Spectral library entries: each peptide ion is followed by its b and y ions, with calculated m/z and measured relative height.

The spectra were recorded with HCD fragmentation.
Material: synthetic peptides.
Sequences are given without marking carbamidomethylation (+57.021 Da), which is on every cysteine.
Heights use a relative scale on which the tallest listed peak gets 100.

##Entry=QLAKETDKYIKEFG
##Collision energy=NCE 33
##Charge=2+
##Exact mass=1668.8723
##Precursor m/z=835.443
|m/e|Intensity|ion|
|:-:|:-:|:-:|
|223.11|28.0|y(2)|
|242.15|86.0|b(2)|
|313.19|69.0|b(3)|
|480.25|100.0|y(4)|
|539.28|13.0|b(9)++|
|593.33|16.0|y(5)|
|659.87|12.0|b(11)++|
|679.35|13.0|y(11)++|
|714.87|12.0|y(12)++|
|724.39|13.0|b(12)++|
|771.41|17.0|y(13)++|
|786.40|16.0|b(7)|
|1077.56|15.0|b(9)|
|1100.56|16.0|y(9)|
|1190.64|25.0|b(10)|
|1357.70|16.0|y(11)|
|1428.74|14.0|y(12)|
//

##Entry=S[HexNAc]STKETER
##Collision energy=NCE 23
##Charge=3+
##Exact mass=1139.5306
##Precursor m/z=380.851
|m/e|Intensity|ion|
|:-:|:-:|:-:|
|175.12|25.0|y(1)|
|304.16|4.0|y(2)|
|331.68|25.0|y(5)++|
|382.20|100.0|y(6)++|
|405.21|33.0|y(3)|
|425.72|54.0|y(7)++|
|534.25|100.0|y(4)|
|662.35|50.0|y(5)|
|763.39|41.0|y(6)|
//

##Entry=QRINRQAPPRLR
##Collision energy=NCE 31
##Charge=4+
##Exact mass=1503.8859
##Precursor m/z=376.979
|m/e|Intensity|ion|
|:-:|:-:|:-:|
|175.12|58.3|y(1)|
|285.17|8.3|b(2)|
|288.20|25.0|y(2)|
|319.71|41.7|y(5)++|
|334.70|25.0|b(5)++|
|355.23|33.3|y(6)++|
|369.89|33.3|y(9)+++|
|398.73|33.3|b(6)++|
|406.57|25.0|b(10)+++|
|407.58|66.7|y(10)+++|
|419.26|33.3|y(7)++|
|434.25|100.0|b(7)++|
|512.29|16.7|b(4)|
//

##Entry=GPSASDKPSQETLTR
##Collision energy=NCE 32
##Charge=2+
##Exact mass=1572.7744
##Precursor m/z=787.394
|m/e|Intensity|ion|
|:-:|:-:|:-:|
|155.08|7.0|b(2)|
|175.12|5.0|y(1)|
|242.11|8.0|b(3)|
|276.17|2.0|y(2)|
|313.15|8.0|b(4)|
|389.25|2.0|y(3)|
|400.18|4.0|b(5)|
|490.30|7.0|y(4)|
|515.21|13.0|b(6)|
|530.29|8.0|y(9)++|
|619.34|3.0|y(5)|
|631.32|4.0|y(11)++|
|643.30|13.0|b(7)|
|666.84|10.0|y(12)++|
|710.36|4.0|y(13)++|
|740.36|2.0|b(8)|
|747.40|2.0|y(6)|
|758.88|5.0|y(14)++|
|834.43|7.0|y(7)|
|931.48|100.0|y(8)|
|1059.58|22.0|y(9)|
|1084.49|2.0|b(11)|
|1174.61|11.0|y(10)|
|1261.64|18.0|y(11)|
|1332.68|5.0|y(12)|
|1419.71|8.0|y(13)|
//

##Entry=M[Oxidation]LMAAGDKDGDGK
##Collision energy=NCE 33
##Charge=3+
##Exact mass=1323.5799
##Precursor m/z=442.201
|m/e|Intensity|ion|
|:-:|:-:|:-:|
|147.11|22.0|y(1)|
|204.13|100.0|y(2)|
|261.13|17.0|b(2)|
|310.16|12.0|y(6)++|
|319.16|7.0|y(3)|
|367.67|4.0|y(7)++|
|376.18|33.0|y(4)|
|392.17|10.0|b(3)|
|396.18|21.0|y(8)++|
|431.70|35.0|y(9)++|
|463.20|3.0|b(4)|
|467.22|36.0|y(10)++|
|491.21|54.0|y(5)|
|532.74|20.0|y(11)++|
|589.28|2.0|y(12)++|
|619.30|18.0|y(6)|
|734.33|7.0|y(7)|
|791.35|24.0|y(8)|
|862.39|22.0|y(9)|
|933.43|15.0|y(10)|
|1064.47|1.0|y(11)|
//

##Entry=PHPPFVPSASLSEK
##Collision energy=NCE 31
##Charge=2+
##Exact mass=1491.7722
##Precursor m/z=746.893
|m/e|Intensity|ion|
|:-:|:-:|:-:|
|147.11|4.0|y(1)|
|235.12|53.0|b(2)|
|332.17|2.0|b(3)|
|363.19|2.0|y(3)|
|581.31|6.0|y(11)++|
|629.84|100.0|y(12)++|
|675.36|1.0|b(6)|
|698.37|3.0|y(13)++|
|818.43|24.0|y(8)|
|917.49|4.0|y(9)|
|1064.56|4.0|y(10)|
|1161.61|11.0|y(11)|
|1258.67|45.0|y(12)|
//

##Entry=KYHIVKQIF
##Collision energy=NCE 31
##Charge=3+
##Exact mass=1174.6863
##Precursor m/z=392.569
|m/e|Intensity|ion|
|:-:|:-:|:-:|
|166.09|100.0|y(1)|
|279.17|5.0|y(2)|
|292.17|6.0|b(2)|
|385.24|13.0|b(6)++|
|429.22|25.0|b(3)|
|449.27|7.0|b(7)++|
|535.32|11.0|y(4)|
|542.31|9.0|b(4)|
|641.38|14.0|b(5)|
//

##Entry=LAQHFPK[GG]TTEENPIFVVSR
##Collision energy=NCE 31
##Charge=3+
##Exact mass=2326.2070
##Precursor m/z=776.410
|m/e|Intensity|ion|
|:-:|:-:|:-:|
|175.12|6.0|y(1)|
|185.13|5.0|b(2)|
|262.15|6.0|y(2)|
|313.19|5.0|b(3)|
|361.22|13.0|y(3)|
|409.25|21.0|y(7)++|
|450.25|13.0|b(4)|
|460.29|16.0|y(4)|
|468.76|3.0|b(7)++|
|519.28|3.0|b(8)++|
|597.31|33.0|b(5)|
|607.36|60.0|y(5)|
|634.33|4.0|b(10)++|
|694.37|2.0|b(6)|
|698.85|6.0|b(11)++|
|720.44|15.0|y(6)|
|755.87|9.0|b(12)++|
|804.39|5.0|b(13)++|
|817.49|100.0|y(7)|
|865.96|13.0|y(14)++|
|931.54|20.0|y(8)|
|936.51|5.0|b(7)|
|939.49|4.0|y(15)++|
|1008.02|4.0|y(16)++|
|1037.55|3.0|b(8)|
|1060.58|18.0|y(9)|
|1189.62|8.0|y(10)|
|1267.64|3.0|b(10)|
|1290.67|5.0|y(11)|
|1391.72|5.0|y(12)|
|1510.73|4.0|b(12)|
//

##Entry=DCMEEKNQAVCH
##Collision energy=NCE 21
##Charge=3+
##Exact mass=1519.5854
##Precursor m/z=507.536
|m/e|Intensity|ion|
|:-:|:-:|:-:|
|156.08|25.0|y(1)|
|276.06|41.0|b(2)|
|316.11|10.0|y(2)|
|415.18|9.0|y(3)|
|486.21|17.0|y(4)|
|493.23|19.0|y(8)++|
|518.20|13.0|b(8)++|
|557.75|37.0|y(9)++|
|614.27|5.0|y(5)|
|623.27|100.0|y(10)++|
//